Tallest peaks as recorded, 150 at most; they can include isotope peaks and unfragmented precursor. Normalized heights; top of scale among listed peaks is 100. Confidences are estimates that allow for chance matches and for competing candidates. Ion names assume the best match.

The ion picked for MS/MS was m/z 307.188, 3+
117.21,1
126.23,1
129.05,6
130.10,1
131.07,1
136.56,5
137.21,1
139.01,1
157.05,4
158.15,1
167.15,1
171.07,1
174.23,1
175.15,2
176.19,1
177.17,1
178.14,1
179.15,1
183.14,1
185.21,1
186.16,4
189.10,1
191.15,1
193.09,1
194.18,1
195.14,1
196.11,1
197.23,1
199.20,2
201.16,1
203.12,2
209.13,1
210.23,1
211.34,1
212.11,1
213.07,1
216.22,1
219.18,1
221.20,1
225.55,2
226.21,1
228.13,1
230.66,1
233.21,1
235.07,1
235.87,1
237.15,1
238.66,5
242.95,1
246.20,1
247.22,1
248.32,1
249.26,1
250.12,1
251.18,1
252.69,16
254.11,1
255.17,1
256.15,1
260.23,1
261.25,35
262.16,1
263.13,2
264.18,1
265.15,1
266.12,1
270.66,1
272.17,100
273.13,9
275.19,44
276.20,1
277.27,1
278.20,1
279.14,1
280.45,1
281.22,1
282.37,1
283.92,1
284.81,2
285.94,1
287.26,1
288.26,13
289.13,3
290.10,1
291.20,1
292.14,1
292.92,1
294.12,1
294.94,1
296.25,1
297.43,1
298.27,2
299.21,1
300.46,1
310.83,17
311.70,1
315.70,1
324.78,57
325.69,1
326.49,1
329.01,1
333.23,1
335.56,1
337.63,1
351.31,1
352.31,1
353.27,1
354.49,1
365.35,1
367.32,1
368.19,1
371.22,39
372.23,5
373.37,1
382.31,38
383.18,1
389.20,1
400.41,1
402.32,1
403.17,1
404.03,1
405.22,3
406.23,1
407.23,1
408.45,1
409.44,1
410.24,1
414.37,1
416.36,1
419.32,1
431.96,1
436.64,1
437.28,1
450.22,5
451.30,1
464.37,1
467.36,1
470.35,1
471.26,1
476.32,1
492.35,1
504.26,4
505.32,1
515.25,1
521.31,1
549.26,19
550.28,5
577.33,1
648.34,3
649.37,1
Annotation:
y1 +R: 175.15
y2 +P: 272.17
y2²⁺: 136.56
y6²⁺: 382.31
b6: 648.34
b6²⁺: 324.78
a2: 129.05
b6+i: 649.37
Assignment: VGLLQHPR - 80%

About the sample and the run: Material from Mycobacterium tuberculosis variant bovis BCG was analysed. Conditions of this sample: strain: BCG; material: membrane vesicles; extract: SDS-PAGE in-gel tryptic digest. Protease used: trypsin. Measurements were performed with LTQ Orbitrap Velos Pro as the instrument. Low-resolution MS/MS; allow 0.5 m/z on fragment masses.